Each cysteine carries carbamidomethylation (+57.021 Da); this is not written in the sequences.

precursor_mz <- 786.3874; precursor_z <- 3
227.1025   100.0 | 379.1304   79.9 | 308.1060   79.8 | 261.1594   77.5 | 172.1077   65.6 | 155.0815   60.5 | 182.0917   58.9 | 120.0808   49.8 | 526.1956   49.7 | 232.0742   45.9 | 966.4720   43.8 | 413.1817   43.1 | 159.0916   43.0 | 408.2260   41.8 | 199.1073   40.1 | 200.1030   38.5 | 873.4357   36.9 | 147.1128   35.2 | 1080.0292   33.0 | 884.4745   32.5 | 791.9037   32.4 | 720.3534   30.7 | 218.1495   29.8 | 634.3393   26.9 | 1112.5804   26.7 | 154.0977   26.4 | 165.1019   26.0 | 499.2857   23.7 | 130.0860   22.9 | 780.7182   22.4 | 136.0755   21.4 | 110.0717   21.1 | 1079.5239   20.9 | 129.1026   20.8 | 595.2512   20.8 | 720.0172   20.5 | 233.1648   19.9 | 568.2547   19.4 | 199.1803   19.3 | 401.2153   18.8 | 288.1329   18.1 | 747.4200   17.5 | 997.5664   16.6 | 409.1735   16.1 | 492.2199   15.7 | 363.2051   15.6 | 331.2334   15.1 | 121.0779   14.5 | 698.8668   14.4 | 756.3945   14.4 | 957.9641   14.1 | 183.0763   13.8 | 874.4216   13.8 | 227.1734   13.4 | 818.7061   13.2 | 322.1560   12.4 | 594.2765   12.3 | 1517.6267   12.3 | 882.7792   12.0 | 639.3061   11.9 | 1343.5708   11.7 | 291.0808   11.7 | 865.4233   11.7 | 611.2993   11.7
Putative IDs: {"QAPEWYADNGIDLHLSSEIAK": 0.99}
Modified residues: none
Monoisotopic mass: 2356.1335 Da
Share of listed intensity explained: 56%
Bonds covered: 14 of 20
From protein: monodehydroascorbate reductase (NADH) (Mdhar3, Q2I826)
Position in protein: 77-97
Neutral mass: 2356.140 Da
Residues the ladder does not order: Q1-A2, P3-E4, N9-I11, S16-E18
Explained peaks:
110.07 → imm(H)
129.10 → y1-H2O
130.09 → y1-NH3
136.08 → imm(Y)
147.11 → y1
159.09 → imm(W)
172.11 → a2
182.09 → b2-H2O
183.08 → b2-NH3
199.11 → int. PE-CO
200.10 → b2
218.15 → y2
227.10 → int. PE
331.23 → y3
409.17 → b4-NH3
413.18 → int. PEW
499.29 → y9²⁺
595.25 → b5-NH3
634.34 → y6
698.87 → y13²⁺
720.02 → y19³⁺
720.35 → y19³⁺ M+1
747.42 → y7
756.39 → y14²⁺
780.72 → p-NH3³⁺
791.90 → y15²⁺
873.44 → y16²⁺
884.47 → y8
957.96 → y17-NH3²⁺
966.47 → y17²⁺
997.57 → y9
1079.52 → y19²⁺
1080.03 → y19²⁺ M+1
1112.58 → y10

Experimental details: Species of origin: Physcomitrium patens. Sample details: material: protonema; treatment: high light; time: 1 h; mixed genotypes: wild type background (plastid roGFP2 sensor line) and gr1 knockout. Digestion protease: trypsin. Peptides were fragmented with HCD and the spectra were recorded on Q Exactive.